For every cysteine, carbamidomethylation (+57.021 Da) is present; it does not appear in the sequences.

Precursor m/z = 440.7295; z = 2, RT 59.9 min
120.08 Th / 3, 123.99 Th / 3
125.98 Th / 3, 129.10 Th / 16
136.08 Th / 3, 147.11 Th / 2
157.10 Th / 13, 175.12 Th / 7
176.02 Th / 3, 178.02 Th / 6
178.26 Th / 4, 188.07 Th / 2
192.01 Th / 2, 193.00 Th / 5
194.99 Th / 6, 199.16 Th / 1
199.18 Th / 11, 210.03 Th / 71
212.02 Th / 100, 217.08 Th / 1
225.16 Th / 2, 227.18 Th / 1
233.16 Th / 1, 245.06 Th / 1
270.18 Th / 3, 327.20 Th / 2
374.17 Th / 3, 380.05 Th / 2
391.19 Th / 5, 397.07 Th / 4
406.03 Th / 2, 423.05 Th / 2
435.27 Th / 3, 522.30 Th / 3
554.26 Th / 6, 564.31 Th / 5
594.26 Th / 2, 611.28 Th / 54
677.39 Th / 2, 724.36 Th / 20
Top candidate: [Carbamyl]-LIGYSER [high, 90%]
Theoretical neutral mass: 879.4450 Da; Error: -0.7 ppm; Intensity explained: 35%; Bond coverage: 5 of 6; Residues the ladder does not order: S5-E6
Identified fragments: a1+ = 129.10, immonium Y = 136.08, b1+ = 157.10, y1+ = 175.12, b2+ = 270.18, b3+ = 327.20, y3-NH3+ = 374.17, y3+ = 391.19, y4+ = 554.26, y5-NH3+ = 594.26, y5+ = 611.28, y6+ = 724.36

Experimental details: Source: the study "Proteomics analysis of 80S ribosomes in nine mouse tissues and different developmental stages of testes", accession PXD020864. Species of origin: Mus musculus. Experimental condition: material: kidney; time: adult; extract: 80S ribosome (monosome) proteins. Enzymatic digestion was performed using trypsin. Data were collected with HCD fragmentation on Orbitrap Fusion Lumos.